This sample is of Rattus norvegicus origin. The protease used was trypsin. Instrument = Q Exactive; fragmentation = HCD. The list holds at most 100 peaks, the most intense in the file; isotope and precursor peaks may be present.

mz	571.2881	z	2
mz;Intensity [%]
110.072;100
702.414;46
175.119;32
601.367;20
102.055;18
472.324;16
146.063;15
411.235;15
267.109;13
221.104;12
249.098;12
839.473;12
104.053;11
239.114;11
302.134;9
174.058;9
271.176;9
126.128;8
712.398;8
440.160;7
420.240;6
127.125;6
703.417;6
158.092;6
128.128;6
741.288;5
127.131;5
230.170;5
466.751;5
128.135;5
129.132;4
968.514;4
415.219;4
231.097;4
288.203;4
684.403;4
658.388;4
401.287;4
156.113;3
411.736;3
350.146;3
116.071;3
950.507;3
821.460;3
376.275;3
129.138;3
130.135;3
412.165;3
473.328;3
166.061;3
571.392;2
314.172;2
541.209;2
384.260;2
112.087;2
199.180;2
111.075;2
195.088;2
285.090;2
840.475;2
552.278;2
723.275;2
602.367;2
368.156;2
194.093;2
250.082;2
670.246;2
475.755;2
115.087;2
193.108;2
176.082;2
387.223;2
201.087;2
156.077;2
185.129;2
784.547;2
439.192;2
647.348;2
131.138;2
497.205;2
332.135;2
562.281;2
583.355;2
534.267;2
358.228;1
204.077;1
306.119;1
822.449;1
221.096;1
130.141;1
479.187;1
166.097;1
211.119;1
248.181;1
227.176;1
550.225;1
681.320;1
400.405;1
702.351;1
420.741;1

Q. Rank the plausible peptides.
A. (+42.01)-MEHTEALIR
Certainty: near certain

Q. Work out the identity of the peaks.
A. imm. H (110.072), y6+ (702.414), y1+ (175.119), y5+ (601.367), imm. E (102.055), y4+ (472.324), a1+ (146.063), y7-H2O++ (411.235), internal EH (267.109), internal HT-H2O (221.104), internal EH-H2O (249.098), y7+ (839.473), imm. M (104.053), internal HT (239.114), internal TEA (302.134), b1+ (174.058), y2-NH3+ (271.176), reporter (126.128), b3+ (440.160), y7++ (420.240), reporter (127.125), y6+ isotope (703.417), y1-NH3+ (158.092), reporter (128.128), b6+ (741.288), reporter (127.131), reporter (128.135), reporter (129.132), y8+ (968.514), internal TEAL (415.219), internal TE (231.097), y2+ (288.203), y6-H2O+ (684.403), y3+ (401.287), y7-H2O++ isotope (411.736), internal EHT-H2O (350.146), y8-H2O+ (950.507), y7-H2O+ (821.460), reporter (129.138), reporter (130.135), a3+ (412.165), y4+ isotope (473.328), internal EAL (314.172), b4+ (541.209), y3-NH3+ (384.260), imm. R-NH3 (112.087), internal LI-CO (199.180), imm. H isotope (111.075), b2-H2O+ (285.090), y7+ isotope (840.475), b6-H2O+ (723.275), y5+ isotope (602.367), internal EHT (368.156), b5+ (670.246), y8-H2O++ (475.755), internal EA (201.087), internal AL (185.129), internal HTEA (439.192), reporter (131.138), p-H2O++ (562.281), y5-H2O+ (583.355), y7-NH3+ (822.449), reporter (130.141), internal HT-CO (211.119), internal LI (227.176), y7++ isotope (420.741)

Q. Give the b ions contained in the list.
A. b1, b3, b4, b5 and b6.

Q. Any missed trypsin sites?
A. Missed sites: 0.

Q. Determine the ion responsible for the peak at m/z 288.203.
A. m/z 288.203, ion y2+, the last 2 residues (IR), charge 1+.